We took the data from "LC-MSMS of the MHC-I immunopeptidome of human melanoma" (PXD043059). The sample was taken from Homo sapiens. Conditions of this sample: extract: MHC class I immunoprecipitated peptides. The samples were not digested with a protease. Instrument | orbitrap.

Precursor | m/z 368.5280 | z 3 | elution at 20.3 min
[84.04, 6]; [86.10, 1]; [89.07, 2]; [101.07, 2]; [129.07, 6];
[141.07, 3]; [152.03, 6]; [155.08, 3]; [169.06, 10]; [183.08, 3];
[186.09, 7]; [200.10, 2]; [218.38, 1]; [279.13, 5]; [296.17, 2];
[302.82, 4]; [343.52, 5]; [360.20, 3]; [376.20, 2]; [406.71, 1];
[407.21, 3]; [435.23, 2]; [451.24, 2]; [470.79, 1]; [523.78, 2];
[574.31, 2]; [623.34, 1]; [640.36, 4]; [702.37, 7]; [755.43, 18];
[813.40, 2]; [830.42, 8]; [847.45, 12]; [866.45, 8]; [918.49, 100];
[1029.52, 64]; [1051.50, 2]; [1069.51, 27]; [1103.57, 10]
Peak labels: y2 279.13 | y3 435.23 | y4 2+ 296.17 | y5 2+ 360.20 | y6 847.45 | y7 918.49 | y8 2+ 523.78 | b2 186.09 | y4-NH3 574.31 | y5-NH3 702.37 | y6-NH3 830.42 | y7-NH3 2+ 451.24 | y8-NH3 1029.52 | b2-NH3 169.06 | parent 1103.57 | internal QA 200.10 | immonium Q-NH3 84.04 | immonium Q 101.07
Sequences that fit:
1) GQAQQRRPY: 99%
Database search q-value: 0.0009
Source protein: Y-box-binding protein 1 (YBX1, P67809)
Residues: 180-188
Stretches of unproven order: P8-Y9